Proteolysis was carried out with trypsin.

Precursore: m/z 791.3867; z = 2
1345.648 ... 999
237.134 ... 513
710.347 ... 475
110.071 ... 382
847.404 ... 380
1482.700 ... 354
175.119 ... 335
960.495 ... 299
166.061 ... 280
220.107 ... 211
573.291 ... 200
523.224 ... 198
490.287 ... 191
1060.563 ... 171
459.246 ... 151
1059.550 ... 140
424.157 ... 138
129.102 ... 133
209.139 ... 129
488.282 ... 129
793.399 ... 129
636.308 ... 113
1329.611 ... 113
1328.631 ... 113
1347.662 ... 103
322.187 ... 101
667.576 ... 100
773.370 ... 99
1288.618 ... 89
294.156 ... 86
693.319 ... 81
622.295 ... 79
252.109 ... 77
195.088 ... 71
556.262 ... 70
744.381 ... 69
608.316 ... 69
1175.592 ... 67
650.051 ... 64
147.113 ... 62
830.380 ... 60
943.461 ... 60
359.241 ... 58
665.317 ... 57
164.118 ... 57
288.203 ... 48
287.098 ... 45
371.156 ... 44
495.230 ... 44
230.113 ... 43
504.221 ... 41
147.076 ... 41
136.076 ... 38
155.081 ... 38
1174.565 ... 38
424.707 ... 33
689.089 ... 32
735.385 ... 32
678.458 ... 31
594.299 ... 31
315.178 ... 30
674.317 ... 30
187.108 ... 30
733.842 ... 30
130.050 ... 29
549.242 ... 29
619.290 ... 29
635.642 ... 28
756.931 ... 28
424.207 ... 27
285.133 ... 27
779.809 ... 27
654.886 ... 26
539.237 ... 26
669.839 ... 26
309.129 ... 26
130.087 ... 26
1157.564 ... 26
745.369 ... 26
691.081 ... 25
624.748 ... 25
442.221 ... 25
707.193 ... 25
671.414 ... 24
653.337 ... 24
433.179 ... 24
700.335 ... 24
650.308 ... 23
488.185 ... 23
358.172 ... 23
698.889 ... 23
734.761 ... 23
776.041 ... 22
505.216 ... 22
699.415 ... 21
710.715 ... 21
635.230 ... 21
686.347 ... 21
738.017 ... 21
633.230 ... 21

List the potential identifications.
- VHGNDVLHHNHFR (prob. 90%)

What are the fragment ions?
110.071	imm(H)
175.119	y_1
195.088	int(HG)
209.139	a_2
237.134	b_2
252.109	int(HN)
285.133	int(HF)
287.098	int(GND)
294.156	b_3
309.129	int(HGN)
322.187	y_2
424.157	int(HGND)
424.207	y_6++
442.221	y_3-NH3
459.246	y_3
495.230	a_5
505.216	b_5-H2O
523.224	b_5
556.262	y_4-NH3
573.291	y_4
594.299	a_6
622.295	b_6
636.308	y_10-NH3++
693.319	y_5-NH3
710.347	y_5
735.385	b_7
830.380	y_6-NH3
847.404	y_6
943.461	y_7-NH3
960.495	y_7
1059.550	y_8
1060.563	y_8 13C
1157.564	y_9-NH3
1288.618	y_10
1328.631	y_11-NH3
1345.648	y_11
1482.700	y_12

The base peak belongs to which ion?
Assignment for m/z 1345.648: y_11, i.e. the last 11 residues (GNDVLHHNHFR), charge 1+.

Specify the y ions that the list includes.
y1, y2, y3, y4, y5, y6, y7, y8, y10, y11 and y12.